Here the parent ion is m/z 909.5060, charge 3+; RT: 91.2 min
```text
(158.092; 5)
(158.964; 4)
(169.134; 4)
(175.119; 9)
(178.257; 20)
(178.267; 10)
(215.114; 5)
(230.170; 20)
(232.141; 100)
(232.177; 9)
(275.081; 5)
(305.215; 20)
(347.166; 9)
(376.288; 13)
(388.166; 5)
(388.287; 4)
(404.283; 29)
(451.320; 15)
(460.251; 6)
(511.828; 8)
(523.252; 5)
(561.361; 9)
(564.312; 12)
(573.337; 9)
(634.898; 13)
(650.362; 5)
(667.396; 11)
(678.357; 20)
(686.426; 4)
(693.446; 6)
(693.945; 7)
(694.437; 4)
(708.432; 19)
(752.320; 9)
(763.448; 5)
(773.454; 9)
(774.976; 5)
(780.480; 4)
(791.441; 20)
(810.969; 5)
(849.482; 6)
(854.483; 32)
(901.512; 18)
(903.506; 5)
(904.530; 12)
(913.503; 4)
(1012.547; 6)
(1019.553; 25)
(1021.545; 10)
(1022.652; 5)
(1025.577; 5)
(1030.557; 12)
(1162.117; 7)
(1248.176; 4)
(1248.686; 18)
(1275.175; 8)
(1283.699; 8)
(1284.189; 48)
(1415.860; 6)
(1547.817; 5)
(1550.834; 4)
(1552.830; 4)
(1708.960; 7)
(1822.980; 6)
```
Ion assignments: 175.119 y1 +R | 232.141 y2 +G | 347.166 y3 +D | 460.251 y4 +L | 573.337 y5 +L | 686.426 y6 +I | 773.454 y7 +S | 901.512 y9 +GA | 1030.557 y10 +E | 810.969 y13++ +GTK(tmtpro) | 854.483 y14++ +S | 1822.980 y15 +D | 1162.117 y19++ | 404.283 b1 +(tmtpro)-V | 564.312 b2 +C(cam) | 678.357 b3 +N | 791.441 b4 +L | 904.530 b5 +I | 1019.553 b6 +D | 913.503 b11++ | 1248.176 b18++ | 158.092 y1-NH3 | 215.114 y2-NH3 | 1012.547 y10-H2O | 376.288 a1 | 650.362 a3 | 763.448 a4 | 903.506 prec-H2O+++ | 275.081 int. C(cam)N | 388.166 int. C(cam)NL | 305.215 intact tag
Rank 1: (tmtpro)-VC(cam)NLIDSGTK(tmtpro)EGASILLDGR (confident)
Mods: a TMTpro tag on the N-terminus, carbamidomethylation on C2 and a TMTpro tag on K10; Theoretical neutral mass: 2725.4930 Da; Error: +1.2 ppm; Explained intensity: 57%; Bond coverage: 16 of 19; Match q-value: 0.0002; Stretches of unproven order: G8-K10, G12-A13

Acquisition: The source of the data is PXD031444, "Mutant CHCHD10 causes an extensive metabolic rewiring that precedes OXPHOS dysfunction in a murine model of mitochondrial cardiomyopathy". Sample origin: Mus musculus. Recorded for this sample: material: heart. Protease used: trypsin. Which instrument and fragmentation? Orbitrap Fusion Lumos and HCD.